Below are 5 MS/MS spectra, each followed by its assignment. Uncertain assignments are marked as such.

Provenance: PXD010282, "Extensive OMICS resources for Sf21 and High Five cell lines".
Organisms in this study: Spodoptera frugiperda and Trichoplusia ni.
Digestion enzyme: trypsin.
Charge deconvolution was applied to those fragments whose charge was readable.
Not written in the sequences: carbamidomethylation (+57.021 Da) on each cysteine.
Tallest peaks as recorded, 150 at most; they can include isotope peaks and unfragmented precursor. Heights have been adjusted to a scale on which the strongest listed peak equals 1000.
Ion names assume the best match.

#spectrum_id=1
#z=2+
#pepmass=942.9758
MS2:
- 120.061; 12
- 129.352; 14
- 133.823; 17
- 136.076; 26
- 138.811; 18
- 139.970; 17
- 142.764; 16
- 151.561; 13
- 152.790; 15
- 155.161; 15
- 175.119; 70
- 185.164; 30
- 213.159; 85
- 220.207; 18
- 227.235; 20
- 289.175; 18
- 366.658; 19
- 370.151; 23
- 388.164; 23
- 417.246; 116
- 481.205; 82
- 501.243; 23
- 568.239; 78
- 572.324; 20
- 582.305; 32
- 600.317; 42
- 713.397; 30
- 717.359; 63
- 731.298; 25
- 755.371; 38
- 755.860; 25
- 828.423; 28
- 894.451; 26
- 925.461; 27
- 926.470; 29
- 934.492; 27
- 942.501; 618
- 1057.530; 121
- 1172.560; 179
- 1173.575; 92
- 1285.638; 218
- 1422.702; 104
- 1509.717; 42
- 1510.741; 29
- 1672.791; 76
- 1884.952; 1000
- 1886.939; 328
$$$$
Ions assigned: [(136.076, "immonium Y"), (175.119, "y1"), (185.164, "a2"), (213.159, "b2"), (370.151, "int. YSH-H2O"), (388.164, "int. YSH"), (417.246, "y3"), (481.205, "int. HLDD"), (501.243, "int. LYSH"), (572.324, "a5"), (582.305, "b5-H2O"), (600.317, "b5"), (713.397, "b6"), (717.359, "y6"), (755.371, "y13^2"), (828.423, "b7"), (925.461, "y8-NH3"), (926.470, "y8-NH3+i"), (1057.530, "y9"), (1172.560, "y10"), (1285.638, "y11"), (1422.702, "y12"), (1509.717, "y13"), (1672.791, "y14"), (1884.952, "precursor")]
Best hit: VLYSHLDDPKGQDIER
Probability correct: 99%
Modifications: none
Monoisotopic mass: 1883.9377 Da
Share of listed intensity explained: 63%
Backbone bonds with an ion: 9 of 15
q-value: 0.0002
Protein's organism: Trichoplusia ni
Precursor neutral mass: 1883.937 Da
Order taken from the database: V1-L2, D8-K10, G11-D13, I14-E15

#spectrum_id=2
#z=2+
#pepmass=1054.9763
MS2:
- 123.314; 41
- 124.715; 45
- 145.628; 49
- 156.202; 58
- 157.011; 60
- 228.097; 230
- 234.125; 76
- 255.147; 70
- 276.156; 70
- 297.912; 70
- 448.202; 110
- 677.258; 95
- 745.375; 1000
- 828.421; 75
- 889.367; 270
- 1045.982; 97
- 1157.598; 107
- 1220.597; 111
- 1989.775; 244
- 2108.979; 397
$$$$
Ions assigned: [(228.097, "b2"), (276.156, "y2"), (448.202, "y4"), (745.375, "y7"), (889.367, "b8"), (1045.982, "precursor-H2O^2"), (1220.597, "y11")]
Best hit: (ac)-ANFGDENVSQLM(ox)PSLGDEK
Probability correct: 90%
Modifications: acetylation on the N-terminus and oxidation on M12
Monoisotopic mass: 2107.9368 Da
Share of listed intensity explained: 58%
Backbone bonds with an ion: 5 of 18
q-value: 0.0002
Protein's organism: Trichoplusia ni
Precursor neutral mass: 2107.938 Da
Order taken from the database: A1-N2, F3-V8, S9-M12, P13-L15, G16-D17, E18-K19

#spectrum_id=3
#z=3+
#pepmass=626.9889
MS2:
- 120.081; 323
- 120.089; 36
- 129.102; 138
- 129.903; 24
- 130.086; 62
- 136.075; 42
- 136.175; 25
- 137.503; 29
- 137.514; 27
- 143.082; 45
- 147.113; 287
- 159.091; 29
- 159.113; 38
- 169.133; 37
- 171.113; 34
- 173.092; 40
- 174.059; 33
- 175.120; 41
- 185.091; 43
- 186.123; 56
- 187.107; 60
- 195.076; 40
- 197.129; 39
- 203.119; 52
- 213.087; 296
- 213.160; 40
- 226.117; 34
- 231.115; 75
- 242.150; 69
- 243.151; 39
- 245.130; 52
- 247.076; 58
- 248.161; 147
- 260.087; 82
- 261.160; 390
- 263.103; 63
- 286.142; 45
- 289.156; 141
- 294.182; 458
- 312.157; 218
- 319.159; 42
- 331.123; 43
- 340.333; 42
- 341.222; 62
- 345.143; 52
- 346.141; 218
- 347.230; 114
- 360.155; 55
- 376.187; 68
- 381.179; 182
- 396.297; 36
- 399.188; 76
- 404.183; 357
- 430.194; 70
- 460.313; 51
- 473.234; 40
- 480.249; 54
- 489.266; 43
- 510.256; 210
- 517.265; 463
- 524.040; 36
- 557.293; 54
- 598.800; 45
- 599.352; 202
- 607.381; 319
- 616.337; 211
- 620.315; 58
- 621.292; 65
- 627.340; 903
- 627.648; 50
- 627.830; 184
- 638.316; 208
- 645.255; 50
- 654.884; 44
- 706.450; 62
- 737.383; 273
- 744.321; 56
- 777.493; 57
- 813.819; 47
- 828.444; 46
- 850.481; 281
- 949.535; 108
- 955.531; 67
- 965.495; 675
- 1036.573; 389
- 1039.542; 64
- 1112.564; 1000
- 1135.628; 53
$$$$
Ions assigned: [(120.081, "immonium F"), (129.102, "y1-H2O"), (130.086, "y1-NH3"), (147.113, "y1"), (247.076, "b2"), (248.161, "y2"), (260.087, "int. SGD"), (286.142, "int. DAV"), (312.157, "int. PDV"), (331.123, "int. SGDA"), (347.230, "y3"), (399.188, "int. PDVS"), (460.313, "y4"), (607.381, "y5"), (645.255, "b6"), (706.450, "y6"), (744.321, "b7"), (777.493, "y7"), (949.535, "y9"), (1036.573, "y10"), (1135.628, "y11")]
Best hit: MDPDVSVVSGDAVFLVTK
Probability correct: 99%
Modifications: none
Monoisotopic mass: 1877.9445 Da
Share of listed intensity explained: 23%
Backbone bonds with an ion: 12 of 17
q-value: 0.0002
Precursor neutral mass: 1877.945 Da
Order taken from the database: M1-D2, P3-S6, G10-D11

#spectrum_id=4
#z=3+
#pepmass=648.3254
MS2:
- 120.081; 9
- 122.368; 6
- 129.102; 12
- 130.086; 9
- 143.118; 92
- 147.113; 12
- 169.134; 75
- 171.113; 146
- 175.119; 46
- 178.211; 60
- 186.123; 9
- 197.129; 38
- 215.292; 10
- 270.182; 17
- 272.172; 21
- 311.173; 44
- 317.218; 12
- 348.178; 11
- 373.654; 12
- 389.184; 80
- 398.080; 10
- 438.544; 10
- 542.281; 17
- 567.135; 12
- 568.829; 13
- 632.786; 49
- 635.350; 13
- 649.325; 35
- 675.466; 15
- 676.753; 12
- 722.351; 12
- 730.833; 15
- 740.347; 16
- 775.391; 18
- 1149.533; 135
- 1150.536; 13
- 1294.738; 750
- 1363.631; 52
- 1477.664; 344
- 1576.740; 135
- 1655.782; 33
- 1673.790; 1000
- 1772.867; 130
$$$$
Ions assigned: [(143.118, "a2"), (169.134, "int. VP-CO"), (171.113, "b2"), (175.119, "y1"), (197.129, "int. VP"), (270.182, "b3"), (311.173, "int. PVN"), (632.786, "y10^2"), (730.833, "y12-NH3^2"), (775.391, "y5"), (1149.533, "y9"), (1150.536, "y9+i"), (1363.631, "y11"), (1477.664, "y12"), (1576.740, "y13"), (1655.782, "y14-H2O"), (1673.790, "y14"), (1772.867, "y15")]
Best hit: AVVPVNVDSTADEEWRR
Probability correct: 99%
Modifications: none
Monoisotopic mass: 1941.9545 Da
Share of listed intensity explained: 67%
Backbone bonds with an ion: 9 of 16
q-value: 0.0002
Protein's organism: Trichoplusia ni
Precursor neutral mass: 1941.954 Da
Order taken from the database: A1-V2, S9-D12, E13-R16

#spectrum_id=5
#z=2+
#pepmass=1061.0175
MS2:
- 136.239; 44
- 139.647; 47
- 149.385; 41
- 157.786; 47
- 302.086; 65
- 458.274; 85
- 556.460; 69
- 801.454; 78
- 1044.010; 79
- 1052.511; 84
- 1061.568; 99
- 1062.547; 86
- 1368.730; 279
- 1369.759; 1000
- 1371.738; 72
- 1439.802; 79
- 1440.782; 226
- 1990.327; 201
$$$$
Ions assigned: [(458.274, "y4"), (801.454, "y7"), (1052.511, "precursor-NH3^2"), (1368.730, "y13"), (1439.802, "y14")]
Best hit: QYCTEAPQGTALLTEPVSR
Probability correct: 60%
Precursor neutral mass: 2120.020 Da